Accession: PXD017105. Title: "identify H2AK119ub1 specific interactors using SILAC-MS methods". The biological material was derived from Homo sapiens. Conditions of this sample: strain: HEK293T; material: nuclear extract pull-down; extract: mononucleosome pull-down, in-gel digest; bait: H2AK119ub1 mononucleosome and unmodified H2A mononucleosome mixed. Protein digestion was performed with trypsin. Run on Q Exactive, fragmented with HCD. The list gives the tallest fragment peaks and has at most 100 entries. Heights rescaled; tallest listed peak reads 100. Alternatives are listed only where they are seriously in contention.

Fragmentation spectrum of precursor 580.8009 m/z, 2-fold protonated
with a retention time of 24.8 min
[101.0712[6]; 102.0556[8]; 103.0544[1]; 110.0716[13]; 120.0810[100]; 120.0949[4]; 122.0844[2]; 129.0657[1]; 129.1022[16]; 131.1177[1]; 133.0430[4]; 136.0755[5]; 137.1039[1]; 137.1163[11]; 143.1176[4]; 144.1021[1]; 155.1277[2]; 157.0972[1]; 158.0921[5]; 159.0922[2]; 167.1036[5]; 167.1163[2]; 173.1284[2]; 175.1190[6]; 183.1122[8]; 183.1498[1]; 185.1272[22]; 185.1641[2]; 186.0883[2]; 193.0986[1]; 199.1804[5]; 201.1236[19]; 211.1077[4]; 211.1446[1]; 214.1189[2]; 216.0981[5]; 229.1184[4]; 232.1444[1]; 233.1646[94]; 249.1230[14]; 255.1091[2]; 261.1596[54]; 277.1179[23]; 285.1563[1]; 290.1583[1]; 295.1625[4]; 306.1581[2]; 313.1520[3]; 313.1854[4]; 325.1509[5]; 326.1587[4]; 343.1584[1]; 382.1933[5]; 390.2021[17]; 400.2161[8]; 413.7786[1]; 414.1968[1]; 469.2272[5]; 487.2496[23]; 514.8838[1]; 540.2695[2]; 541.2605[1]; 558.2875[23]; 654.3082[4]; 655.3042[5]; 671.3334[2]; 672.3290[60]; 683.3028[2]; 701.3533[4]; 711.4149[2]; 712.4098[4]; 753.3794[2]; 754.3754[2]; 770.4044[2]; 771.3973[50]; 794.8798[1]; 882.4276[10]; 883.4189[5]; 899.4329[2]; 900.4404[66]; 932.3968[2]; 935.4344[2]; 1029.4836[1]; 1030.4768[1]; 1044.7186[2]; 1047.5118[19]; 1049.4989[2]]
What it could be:
* IFEVNASSQR[+10.0083] (confidence 99%)
Molecular formula: C43[13C]6H79N11[15N]4O17; Precursor mass error: +1.0 ppm; Explained intensity: 80%; Backbone bonds with an ion: 9 of 9; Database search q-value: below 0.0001; Protein: ATPase family AAA domain-containing protein 5 (ATAD5, Q96QE3); Protein positions: 1153-1162; Precursor neutral mass: 1159.587 Da
Fragment matches: immonium Q 101.0712, immonium E 102.0556, immonium F 120.0810, int(NA-CO) 158.0921, y1-H2O 167.1163, y1 185.1272, int(NA) 186.0883, int(EV-CO) 201.1236, int(EV-H2O) 211.1077, int(VN) 214.1189, int(SQ) 216.0981, int(EV) 229.1184, a2 233.1646, int(FE-CO) 249.1230, b2 261.1596, int(FE) 277.1179, int(VNA) 285.1563, y2 313.1854, int(EVN-H2O) 325.1509, int(EVN) 343.1584, b3 390.2021, y3 400.2161, int(EVNA) 414.1968, y4 487.2496, y5-NH3 541.2605, y5 558.2875, y6-NH3 655.3042, y6 672.3290, y7-NH3 754.3754, y7 771.3973, y8-H2O 882.4276, y8-NH3 883.4189, y8 900.4404, y9-NH3 1030.4768, y9 1047.5118